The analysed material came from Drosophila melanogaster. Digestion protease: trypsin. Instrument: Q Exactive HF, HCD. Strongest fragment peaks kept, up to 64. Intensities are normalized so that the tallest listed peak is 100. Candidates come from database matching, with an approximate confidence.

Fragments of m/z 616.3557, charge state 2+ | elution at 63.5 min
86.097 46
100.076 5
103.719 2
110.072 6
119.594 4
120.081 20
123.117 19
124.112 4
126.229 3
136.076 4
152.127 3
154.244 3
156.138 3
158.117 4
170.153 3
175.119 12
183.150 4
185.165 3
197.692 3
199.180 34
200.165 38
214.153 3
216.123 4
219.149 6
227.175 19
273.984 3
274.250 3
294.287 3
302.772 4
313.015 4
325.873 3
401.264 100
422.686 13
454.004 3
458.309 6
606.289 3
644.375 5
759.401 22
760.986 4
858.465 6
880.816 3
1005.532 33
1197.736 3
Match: IIFVDADAIVR
Probability correct: 99%
Alternatives: n/a
Molecular formula: C57H94N14O16
Intensity explained: 42%
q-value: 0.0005
Source protein: UDP-glucose:glycoprotein glucosyltransferase (Uggt, Q09332)
Location: 1338-1348
Precursor neutral mass: 1230.697 Da
Residues whose order the peaks leave open: A6-D7, A8-V10
Assignments:
86.097 46 imm L/I
100.076 5 none
103.719 2 none
110.072 6 none
119.594 4 none
120.081 20 imm F
123.117 19 none
124.112 4 none
126.229 3 none
136.076 4 none
152.127 3 none
154.244 3 none
156.138 3 none
158.117 4 none
170.153 3 none
175.119 12 y1
183.150 4 none
185.165 3 none
197.692 3 none
199.180 34 a2
200.165 38 none
214.153 3 none
216.123 4 none
219.149 6 none
227.175 19 b2
273.984 3 none
274.250 3 none
294.287 3 none
302.772 4 none
313.015 4 none
325.873 3 none
401.264 100 none
422.686 13 none
454.004 3 none
458.309 6 y4
606.289 3 none
644.375 5 y6
759.401 22 y7
760.986 4 none
858.465 6 y8
880.816 3 none
1005.532 33 y9
1197.736 3 none